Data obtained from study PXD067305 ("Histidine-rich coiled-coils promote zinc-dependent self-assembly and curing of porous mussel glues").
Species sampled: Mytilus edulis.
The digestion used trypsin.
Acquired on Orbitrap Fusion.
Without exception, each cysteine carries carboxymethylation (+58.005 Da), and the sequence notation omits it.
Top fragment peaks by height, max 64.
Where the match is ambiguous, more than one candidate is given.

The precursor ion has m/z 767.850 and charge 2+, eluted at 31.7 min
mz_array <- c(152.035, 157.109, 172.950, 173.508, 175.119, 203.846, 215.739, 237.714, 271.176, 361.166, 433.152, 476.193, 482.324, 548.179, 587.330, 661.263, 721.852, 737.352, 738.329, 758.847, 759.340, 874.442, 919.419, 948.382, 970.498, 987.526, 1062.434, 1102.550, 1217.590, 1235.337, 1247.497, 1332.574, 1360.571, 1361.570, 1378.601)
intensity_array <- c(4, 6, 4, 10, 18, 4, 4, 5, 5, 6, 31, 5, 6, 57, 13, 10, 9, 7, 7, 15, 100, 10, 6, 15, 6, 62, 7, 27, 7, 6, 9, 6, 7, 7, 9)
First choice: RCDDLSAENGQLR (99%)
PTMs: only the fixed ones
Formula: C59H99N21O25S
Residues whose order the peaks leave open: S6-E8, G10-Q11
Annotation: [(759.34, "p-NH3++"), (987.53, "y(9)+"), (548.18, "b(4)+"), (433.15, "b(3)+"), (1102.55, "y(10)+"), (175.12, "y(1)+"), (948.38, "b(8)+"), (758.85, "p-H2O++"), (587.33, "y(5)+"), (874.44, "y(8)+"), (661.26, "b(5)+"), (1378.60, "y(12)+"), (1247.50, "b(11)+"), (1217.59, "y(11)+"), (1361.57, "y(12)-NH3+"), (1062.43, "b(9)+"), (1360.57, "b(12)+"), (970.50, "y(9)-NH3+"), (157.11, "y(1)-H2O+"), (271.18, "y(2)-NH3+")]